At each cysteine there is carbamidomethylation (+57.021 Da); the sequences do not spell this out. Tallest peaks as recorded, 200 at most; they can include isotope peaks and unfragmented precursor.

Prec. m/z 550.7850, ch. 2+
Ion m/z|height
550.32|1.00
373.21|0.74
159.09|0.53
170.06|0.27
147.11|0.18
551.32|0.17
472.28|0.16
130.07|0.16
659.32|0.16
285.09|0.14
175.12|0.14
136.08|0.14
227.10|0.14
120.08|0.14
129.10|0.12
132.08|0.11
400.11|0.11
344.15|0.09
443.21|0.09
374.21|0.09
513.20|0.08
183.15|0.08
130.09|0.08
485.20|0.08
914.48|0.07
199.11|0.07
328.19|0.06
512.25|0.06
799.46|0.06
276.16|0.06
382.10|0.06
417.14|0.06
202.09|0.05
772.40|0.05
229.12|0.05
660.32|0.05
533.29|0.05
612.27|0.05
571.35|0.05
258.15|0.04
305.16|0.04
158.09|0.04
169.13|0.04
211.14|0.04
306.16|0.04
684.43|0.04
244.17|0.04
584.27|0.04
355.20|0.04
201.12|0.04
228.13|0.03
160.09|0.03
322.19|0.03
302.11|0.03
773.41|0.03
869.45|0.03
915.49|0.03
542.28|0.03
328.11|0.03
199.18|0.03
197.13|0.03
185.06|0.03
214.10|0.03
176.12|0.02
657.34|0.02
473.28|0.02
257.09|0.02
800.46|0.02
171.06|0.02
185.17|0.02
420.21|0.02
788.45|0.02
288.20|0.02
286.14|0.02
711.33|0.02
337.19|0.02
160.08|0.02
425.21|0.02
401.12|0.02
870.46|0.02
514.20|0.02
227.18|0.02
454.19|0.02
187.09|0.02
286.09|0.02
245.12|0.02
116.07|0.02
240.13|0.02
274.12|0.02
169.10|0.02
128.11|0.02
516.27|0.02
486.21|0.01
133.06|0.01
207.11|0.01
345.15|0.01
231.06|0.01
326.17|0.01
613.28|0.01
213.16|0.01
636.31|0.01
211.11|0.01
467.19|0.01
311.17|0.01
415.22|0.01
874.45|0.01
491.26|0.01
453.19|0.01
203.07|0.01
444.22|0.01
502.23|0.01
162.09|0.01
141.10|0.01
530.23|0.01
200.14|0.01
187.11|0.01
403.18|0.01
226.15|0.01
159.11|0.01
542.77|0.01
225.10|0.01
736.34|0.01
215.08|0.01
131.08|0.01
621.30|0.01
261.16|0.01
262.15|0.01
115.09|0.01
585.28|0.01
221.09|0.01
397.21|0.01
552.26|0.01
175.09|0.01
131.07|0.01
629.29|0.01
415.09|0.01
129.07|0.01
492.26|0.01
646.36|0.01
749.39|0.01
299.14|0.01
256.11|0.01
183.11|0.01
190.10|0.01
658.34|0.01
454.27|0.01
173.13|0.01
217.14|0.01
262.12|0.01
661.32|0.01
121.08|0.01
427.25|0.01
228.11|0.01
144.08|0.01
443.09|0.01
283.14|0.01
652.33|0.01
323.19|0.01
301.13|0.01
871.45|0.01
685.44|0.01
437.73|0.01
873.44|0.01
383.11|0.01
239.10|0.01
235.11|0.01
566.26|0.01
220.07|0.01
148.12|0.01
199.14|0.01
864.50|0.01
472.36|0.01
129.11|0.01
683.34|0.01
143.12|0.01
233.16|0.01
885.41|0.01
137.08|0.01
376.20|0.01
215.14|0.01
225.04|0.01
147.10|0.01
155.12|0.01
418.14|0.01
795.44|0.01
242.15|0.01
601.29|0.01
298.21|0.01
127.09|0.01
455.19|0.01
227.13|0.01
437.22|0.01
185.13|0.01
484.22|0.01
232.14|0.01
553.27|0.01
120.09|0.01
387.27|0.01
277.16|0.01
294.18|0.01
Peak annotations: y1 +K at 147.11 | y2 +E at 276.16 | y3 +P at 373.21 | y4 +V at 472.28 | y5 +V at 571.35 | y6 +L at 684.43 | y7 +D at 799.46 | y8 +N[+0.9840] at 914.48 | b2 +WN[+0.9840] at 302.11 | b3 +D at 417.14 | b4 +L at 530.23 | b5 +V at 629.29 | y1-H2O at 129.10 | y1-NH3 at 130.09 | y2-H2O at 258.15 | y3-H2O at 355.20 | y4-H2O at 454.27 | b2-NH3 at 285.09 | b3-NH3 at 400.11 | b4-NH3 at 513.20 | b5-NH3 at 612.27 | b6-NH3 at 711.33 | a2 at 274.12 | a4 at 502.23 | prec-NH3 2+ at 542.28 | internal VP-CO at 169.13 | internal LV-CO at 185.17 | internal VP at 197.13 | internal PE-CO at 199.11 | internal VV at 199.14 | internal DL-CO at 201.12 | internal N[+0.9840]D-CO at 203.07 | internal LV at 213.16 | internal PE at 227.10 | internal DL at 229.12 | internal N[+0.9840]D at 231.06 | internal VPE at 326.17 | internal DLV at 328.19 | internal N[+0.9840]DL at 344.15 | internal DLVV at 427.25 | internal N[+0.9840]DLV at 443.21 | imm(W) at 159.09 | y1 iso1 at 148.12 | imm(W) iso1 at 160.09 | internal PE iso1 at 228.11 | y2 iso1 at 277.16 | b2-NH3 iso1 at 286.09 | internal N[+0.9840]DL iso1 at 345.15 | y3 iso1 at 374.21 | b3-NH3 iso1 at 401.12 | b3 iso1 at 418.14 | internal N[+0.9840]DLV iso1 at 444.22 | y4 iso1 at 473.28 | y6 iso1 at 685.44 | y7 iso1 at 800.46 | y8 iso1 at 915.49
Suggested sequence: WN[+0.9840]DLVVPEK (confident, 99%)
Modified residues: deamidation on N2 | Formula: C51H77N11O16 | Error: +0.4 ppm | Intensity explained: 45% | Bond coverage: 8 of 8 | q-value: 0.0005 | Stretches of unproven order: none

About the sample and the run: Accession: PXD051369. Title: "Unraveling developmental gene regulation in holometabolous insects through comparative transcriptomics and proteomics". The sample under study is from Bombyx mori. Sample conditions: material: whole animal; time: egg, freshly laid (white); stage: egg. Protein digestion was performed with trypsin. The fragmentation method was HCD, and the measurements were made on Orbitrap Exploris 480.